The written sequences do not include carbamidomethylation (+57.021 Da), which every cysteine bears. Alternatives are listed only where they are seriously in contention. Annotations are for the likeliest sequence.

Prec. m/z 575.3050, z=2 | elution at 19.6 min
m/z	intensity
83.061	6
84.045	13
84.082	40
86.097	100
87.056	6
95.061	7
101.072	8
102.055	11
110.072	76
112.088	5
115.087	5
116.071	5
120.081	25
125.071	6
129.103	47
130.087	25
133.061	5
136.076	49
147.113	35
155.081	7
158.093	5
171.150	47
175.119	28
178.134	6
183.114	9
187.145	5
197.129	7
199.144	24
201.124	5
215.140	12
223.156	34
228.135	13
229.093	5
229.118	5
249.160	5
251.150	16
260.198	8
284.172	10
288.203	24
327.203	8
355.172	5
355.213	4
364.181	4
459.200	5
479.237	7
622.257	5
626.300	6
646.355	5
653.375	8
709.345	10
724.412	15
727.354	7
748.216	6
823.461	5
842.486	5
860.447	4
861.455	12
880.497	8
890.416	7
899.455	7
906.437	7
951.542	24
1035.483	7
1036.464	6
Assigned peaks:
- y_1+, 147.113
- y_2+, 260.198
- y_7+, 899.455
- b_2+, 251.150
- b_4+, 479.237
- b_5+, 626.300
- b_6+, 727.354
- b_6++, 364.181
- b_7+, 890.416
- y_1-H2O+, 129.103
- y_1-NH3+, 130.087
- b_6-H2O+, 709.345
- b_6-H2O++, 355.172
- a_2+, 223.156
- int(IN), 228.135
- int(NN), 229.093
- imm K-NH3, 84.082
- imm L/I, 86.097
- imm N, 87.056
- imm H, 110.072
- imm F, 120.081
- imm Y, 136.076
Proposed sequence: HINNFTYIK
Confidence: confident
Mods: none; Elemental formula: C54H80N14O14; Calculated monoisotopic mass: 1148.5978 Da; Error: -2.1 ppm; Share of listed intensity explained: 57%; Backbone bonds with an ion: 6 of 8; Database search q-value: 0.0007; Organism: Plasmodium falciparum; Measured neutral mass: 1148.595 Da

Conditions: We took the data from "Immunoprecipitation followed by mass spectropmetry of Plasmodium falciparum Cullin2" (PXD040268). Derived from Plasmodium falciparum 3D7. Experimental condition: material: asexual blood-stage parasites (saponin-isolated); genotype: PfCullin-2-cDDHA knock-in (HA-tagged); treatment: bait PfCullin-2-HA; extract: anti-HA immunoprecipitate. Proteins were subjected to digestion with trypsin. How were the spectra acquired? On Q Exactive HF, using HCD.